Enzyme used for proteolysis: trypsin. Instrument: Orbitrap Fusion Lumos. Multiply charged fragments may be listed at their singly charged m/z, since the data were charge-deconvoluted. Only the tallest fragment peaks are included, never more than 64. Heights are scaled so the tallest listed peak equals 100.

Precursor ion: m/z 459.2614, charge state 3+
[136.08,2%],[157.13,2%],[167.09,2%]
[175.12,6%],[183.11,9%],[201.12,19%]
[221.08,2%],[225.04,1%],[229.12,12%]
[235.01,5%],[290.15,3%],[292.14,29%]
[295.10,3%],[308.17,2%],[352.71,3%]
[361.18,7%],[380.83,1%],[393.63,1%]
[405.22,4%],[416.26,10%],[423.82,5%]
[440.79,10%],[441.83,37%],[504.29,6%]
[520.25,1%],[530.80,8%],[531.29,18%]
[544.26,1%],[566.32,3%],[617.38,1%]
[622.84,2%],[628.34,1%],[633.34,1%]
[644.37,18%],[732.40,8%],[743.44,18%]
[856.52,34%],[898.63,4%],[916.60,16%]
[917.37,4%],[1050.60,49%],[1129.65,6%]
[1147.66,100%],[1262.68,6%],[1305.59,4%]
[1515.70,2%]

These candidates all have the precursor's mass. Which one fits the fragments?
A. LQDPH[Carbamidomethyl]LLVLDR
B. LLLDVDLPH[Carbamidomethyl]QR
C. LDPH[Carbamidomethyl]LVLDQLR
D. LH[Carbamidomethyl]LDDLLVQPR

C, namely LDPH[Carbamidomethyl]LVLDQLR.

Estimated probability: 0.85
Assigned peaks:
y9	1147.66
y8	1050.60
y7	856.52
int PH[Carbamidomethyl]	292.14
a2	201.12
y4	531.29
y5	644.37
y6	743.44
b2	229.12
y3	416.26
b6	732.40
y10	1262.68
y9-18	1129.65
int PH[Carbamidomethyl]LV	504.29
y1	175.12
int PH[Carbamidomethyl]L	405.22
y10-18^2+	622.84
int H[Carbamidomethyl]L	308.17
int PH[Carbamidomethyl]LVL	617.38
b4	520.25
b5	633.34